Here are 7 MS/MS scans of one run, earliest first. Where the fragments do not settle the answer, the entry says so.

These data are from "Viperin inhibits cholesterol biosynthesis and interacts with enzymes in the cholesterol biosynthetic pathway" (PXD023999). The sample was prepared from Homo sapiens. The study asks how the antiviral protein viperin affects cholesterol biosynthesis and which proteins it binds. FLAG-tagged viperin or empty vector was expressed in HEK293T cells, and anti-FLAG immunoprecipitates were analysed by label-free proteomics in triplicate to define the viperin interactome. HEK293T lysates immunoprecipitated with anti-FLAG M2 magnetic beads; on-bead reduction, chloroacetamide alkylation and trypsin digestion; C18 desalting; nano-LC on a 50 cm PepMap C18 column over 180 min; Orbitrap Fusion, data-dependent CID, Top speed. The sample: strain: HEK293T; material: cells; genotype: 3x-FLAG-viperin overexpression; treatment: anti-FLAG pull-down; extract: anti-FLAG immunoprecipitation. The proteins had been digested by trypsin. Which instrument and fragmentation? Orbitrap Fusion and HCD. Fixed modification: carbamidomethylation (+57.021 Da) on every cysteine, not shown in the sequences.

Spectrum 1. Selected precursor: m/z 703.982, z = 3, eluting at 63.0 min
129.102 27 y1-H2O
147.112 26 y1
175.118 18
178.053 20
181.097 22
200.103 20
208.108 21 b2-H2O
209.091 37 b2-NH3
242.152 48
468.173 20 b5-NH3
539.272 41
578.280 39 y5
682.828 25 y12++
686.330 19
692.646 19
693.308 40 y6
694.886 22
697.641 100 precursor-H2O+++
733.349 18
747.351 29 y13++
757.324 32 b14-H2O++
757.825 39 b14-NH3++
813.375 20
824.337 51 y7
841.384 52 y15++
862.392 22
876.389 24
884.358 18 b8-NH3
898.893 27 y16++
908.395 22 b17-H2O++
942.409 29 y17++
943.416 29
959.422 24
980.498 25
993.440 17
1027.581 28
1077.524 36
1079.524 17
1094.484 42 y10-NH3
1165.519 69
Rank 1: QPSDGMERPSSLMDSSQEK at M+1 99%
Calculated mass: 2107.9150 Da
Share of listed intensity explained: 55%

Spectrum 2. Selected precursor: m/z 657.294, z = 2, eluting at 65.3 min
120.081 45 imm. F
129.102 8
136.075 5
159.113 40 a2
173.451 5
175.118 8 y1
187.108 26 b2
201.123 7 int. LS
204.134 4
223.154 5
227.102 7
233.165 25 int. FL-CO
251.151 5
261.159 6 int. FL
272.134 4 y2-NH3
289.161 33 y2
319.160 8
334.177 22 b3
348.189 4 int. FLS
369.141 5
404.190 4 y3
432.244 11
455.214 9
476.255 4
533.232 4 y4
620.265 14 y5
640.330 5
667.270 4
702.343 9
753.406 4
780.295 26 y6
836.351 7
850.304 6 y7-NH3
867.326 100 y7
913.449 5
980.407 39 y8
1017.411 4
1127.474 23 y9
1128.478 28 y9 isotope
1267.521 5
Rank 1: SVFLSCSEDNR 99%
Calculated mass: 1312.5718 Da
Share of listed intensity explained: 80%

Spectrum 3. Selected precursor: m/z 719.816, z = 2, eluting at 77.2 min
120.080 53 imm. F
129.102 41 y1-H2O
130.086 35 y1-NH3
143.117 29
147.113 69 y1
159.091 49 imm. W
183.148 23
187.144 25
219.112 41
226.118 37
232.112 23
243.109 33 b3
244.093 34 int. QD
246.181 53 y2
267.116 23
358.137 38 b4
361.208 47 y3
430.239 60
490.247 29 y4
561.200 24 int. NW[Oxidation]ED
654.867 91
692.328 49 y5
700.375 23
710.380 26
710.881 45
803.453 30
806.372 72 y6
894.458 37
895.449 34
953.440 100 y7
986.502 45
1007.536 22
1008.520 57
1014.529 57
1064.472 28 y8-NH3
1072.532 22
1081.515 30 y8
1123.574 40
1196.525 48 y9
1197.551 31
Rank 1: GGQDQFNW[Oxidation]EDVK 90%
Calculated mass: 1437.6161 Da
Share of listed intensity explained: 50%

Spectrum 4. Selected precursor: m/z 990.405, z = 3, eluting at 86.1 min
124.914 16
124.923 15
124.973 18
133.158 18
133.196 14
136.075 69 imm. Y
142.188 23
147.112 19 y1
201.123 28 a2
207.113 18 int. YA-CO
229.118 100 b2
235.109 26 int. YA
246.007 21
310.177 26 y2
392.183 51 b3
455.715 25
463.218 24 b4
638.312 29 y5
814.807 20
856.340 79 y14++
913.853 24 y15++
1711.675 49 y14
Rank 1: VEYAYSDNSLDPDDEDSDYHQEAYK at M+1 90%
Calculated mass: 2967.1843 Da
Share of listed intensity explained: 76%

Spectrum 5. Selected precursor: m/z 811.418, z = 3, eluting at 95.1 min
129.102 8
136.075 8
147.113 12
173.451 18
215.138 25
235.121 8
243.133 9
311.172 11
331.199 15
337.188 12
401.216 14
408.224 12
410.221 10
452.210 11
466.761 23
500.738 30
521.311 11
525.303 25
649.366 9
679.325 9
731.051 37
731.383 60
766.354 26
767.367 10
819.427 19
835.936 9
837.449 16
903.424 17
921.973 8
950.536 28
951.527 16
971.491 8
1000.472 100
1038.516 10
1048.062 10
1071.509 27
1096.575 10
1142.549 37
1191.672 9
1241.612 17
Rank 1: unidentified

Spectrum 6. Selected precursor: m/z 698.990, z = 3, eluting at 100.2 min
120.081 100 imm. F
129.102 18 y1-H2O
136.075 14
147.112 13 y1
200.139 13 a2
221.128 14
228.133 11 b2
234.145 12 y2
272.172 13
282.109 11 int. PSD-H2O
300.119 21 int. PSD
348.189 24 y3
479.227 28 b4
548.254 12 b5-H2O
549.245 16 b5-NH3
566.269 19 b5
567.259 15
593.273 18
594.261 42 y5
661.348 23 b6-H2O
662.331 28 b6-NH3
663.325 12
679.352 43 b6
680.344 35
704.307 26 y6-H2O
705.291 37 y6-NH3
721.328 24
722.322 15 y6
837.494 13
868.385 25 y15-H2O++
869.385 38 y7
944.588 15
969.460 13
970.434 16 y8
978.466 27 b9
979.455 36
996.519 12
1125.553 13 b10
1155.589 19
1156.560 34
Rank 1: NLNHSLPSDFTFQN[Deamidated]MNSK 85%; or NLNHSLPSDFTFQ[Deamidated]NMNSK 10%
Calculated mass: 2093.9477 Da
Share of listed intensity explained: 69%

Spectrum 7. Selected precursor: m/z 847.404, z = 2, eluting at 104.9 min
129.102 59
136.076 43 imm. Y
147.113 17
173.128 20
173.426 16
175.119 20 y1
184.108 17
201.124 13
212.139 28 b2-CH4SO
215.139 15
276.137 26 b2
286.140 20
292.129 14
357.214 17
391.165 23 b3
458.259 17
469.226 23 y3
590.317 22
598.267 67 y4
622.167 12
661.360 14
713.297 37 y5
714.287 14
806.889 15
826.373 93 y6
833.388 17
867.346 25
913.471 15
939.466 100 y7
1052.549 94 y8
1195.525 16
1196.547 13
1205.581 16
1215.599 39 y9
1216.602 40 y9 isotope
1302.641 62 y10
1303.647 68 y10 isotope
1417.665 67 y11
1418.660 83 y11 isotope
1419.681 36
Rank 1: M[Oxidation]KDSYLILDEYMR at M+1 99%
Calculated mass: 1691.7899 Da
Share of listed intensity explained: 68%